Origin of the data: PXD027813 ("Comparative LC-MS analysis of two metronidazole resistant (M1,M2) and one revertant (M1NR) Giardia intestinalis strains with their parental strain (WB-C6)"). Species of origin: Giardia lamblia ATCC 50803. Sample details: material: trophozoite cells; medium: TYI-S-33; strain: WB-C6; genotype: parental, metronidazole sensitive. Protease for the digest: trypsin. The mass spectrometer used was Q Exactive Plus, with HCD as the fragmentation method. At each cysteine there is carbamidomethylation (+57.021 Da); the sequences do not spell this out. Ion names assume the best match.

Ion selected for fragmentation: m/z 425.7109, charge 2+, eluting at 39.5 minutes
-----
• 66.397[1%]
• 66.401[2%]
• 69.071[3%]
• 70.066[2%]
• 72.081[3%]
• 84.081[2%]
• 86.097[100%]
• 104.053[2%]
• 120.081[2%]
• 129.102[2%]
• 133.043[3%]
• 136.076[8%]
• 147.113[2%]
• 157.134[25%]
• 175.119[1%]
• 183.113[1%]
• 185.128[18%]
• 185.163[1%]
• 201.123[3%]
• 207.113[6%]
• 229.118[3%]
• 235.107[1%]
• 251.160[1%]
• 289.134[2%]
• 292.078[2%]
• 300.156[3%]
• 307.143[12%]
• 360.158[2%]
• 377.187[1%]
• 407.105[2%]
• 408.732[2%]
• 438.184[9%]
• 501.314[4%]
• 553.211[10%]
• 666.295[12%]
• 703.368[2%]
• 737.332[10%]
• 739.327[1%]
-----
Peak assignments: y1 +K = 147.113; y2 +C = 307.143; y3 +M = 438.184; y4 +D = 553.211; y5 +I = 666.295; y6 +A = 737.332; b2 +IA = 185.128; y1-H2O = 129.102; y2-H2O = 289.134; a2 = 157.134; int(ID-CO) = 201.123; int(ID) = 229.118; int(MC) = 292.078; int(AID) = 300.156; int(IDM) = 360.158; int(DMC) = 407.105; immonium K-NH3 = 84.081; immonium L/I = 86.097; immonium M = 104.053; immonium C(cam) = 133.043
Sequence: IAIDMCK
ID confidence: high, 99%
Alternatives: nothing close
Mods: only the fixed ones | Chemical formula: C35H63N9O11S2 | Monoisotopic mass: 849.4088 Da | Error: -1.9 ppm | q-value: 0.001 | Order taken from the database: none